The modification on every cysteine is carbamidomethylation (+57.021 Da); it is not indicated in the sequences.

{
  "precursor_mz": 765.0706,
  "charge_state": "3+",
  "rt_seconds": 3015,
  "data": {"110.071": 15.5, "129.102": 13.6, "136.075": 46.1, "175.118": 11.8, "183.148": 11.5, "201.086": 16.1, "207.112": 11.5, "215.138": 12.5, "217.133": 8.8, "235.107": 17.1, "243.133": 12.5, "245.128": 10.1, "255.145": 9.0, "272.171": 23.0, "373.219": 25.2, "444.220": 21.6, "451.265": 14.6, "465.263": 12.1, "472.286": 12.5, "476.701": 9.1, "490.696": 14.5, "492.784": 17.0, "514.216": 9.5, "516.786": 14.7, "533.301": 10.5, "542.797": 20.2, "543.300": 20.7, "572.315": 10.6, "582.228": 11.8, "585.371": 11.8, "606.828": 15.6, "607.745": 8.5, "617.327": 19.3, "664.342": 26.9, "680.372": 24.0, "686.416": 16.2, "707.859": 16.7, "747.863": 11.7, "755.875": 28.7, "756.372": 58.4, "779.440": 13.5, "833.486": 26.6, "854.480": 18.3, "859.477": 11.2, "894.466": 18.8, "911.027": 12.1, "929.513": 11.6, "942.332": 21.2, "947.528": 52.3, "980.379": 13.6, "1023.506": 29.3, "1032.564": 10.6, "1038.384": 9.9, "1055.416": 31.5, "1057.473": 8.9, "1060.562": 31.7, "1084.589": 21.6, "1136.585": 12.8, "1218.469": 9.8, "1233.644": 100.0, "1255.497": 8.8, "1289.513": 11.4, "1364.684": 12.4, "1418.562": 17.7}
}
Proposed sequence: RATDKPFLMPIEDVFSITGR - very high
Modifications: none
Formula: C103H165N27O30S
Monoisotopic mass: 2292.1936 Da
Precursor mass error: -1.6 ppm
Matched intensity: 29%
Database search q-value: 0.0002
Source protein: Elongation factor Tu (tuf, A0A2G9IHV0)
Protein positions: 206-225
Precursor neutral mass: 2292.190 Da
Cleavage: one end was not made by the enzyme
Interpreted peaks: 1233.644 y11, 1060.562 b9, 1023.506 y9, 680.372 y6, 444.220 b4, 617.327 y11^2, 894.466 y8, 779.440 y7, 1136.585 y10, 1364.684 y12, 465.263 b8^2, 175.118 y1, 929.513 b8, 572.315 b5, 1032.564 a9, 533.301 y5

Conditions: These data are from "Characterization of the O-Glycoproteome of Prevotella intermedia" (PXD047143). Source species: Prevotella intermedia ATCC 25611 = DSM 20706. Sample details: strain: ATCC 25611. Cleavage enzyme: trypsin. Instrument | Orbitrap Fusion Lumos.